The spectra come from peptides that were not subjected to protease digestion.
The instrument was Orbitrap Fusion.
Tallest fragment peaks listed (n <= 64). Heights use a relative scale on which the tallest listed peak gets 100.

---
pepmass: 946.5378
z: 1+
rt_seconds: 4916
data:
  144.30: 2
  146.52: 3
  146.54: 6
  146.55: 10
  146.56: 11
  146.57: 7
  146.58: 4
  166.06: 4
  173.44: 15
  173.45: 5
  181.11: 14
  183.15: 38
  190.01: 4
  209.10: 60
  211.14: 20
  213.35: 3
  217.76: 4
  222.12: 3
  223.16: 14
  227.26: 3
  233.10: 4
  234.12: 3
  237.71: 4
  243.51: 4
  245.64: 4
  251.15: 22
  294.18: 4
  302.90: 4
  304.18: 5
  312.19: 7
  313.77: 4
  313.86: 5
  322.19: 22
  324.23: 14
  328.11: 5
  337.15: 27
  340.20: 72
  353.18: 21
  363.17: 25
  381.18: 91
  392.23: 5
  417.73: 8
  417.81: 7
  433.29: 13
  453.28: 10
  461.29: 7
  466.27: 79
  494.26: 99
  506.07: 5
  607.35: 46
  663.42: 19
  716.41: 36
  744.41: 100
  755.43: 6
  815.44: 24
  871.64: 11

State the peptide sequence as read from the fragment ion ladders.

The precursor sits at m/z 946.5378 with charge 1+, so the neutral mass is 945.531 Da.

y ladder from the C-terminus, baseline water + proton = 19.018:
y(n) 340.20: +321.18 = an open gap
y(n) 453.28: +113.08 = L/I
y(n) 663.42: +210.14 = a gap consistent with L/I + P
Mass difference, last y ion to MH+: 283.12 = a gap consistent with P + W

Series: b; read from: N-terminus; start: a proton (1.007):
b(n) 381.18: +380.17 = an open gap
b(n) 494.26: +113.08 = L/I
b(n) 607.35: +113.09 = L/I
b(n) 744.41: +137.06 = H
b(n) 815.44: +71.03 = A
The whole peptide (MH+ - H2O) lies 113.09 above the last b ion, matching L/I

Between the cleavages of b 381.18 and y 663.42, by the precursor mass: 97.05 = P

Partial sequence: [gap 283.12]PLLHAL. Read L as L or I.

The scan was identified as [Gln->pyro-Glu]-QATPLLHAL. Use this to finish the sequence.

- [Gln->pyro-Glu]-QAT: calculated 283.117, observed 283.12
Its calculated mass is 945.528 Da, and the precursor gives 945.531.

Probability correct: 99%
Fragment matches: b7 (744.41); b5 (494.26); b4 (381.18); a5 (466.27); y3 (340.20); int. HA (209.10); b6 (607.35); int. PL-CO (183.15); a7 (716.41); b4-H2O (363.17); b8 (815.44); y3-H2O (322.19); int. LH (251.15); a4 (353.18); int. PL (211.14); y6 (663.42); int. HA-CO (181.11); int. LH-CO (223.16); int. PLL (324.23); y4 (453.28); int. TPL (312.19); int. PLLH (461.29); int. TPL-H2O (294.18)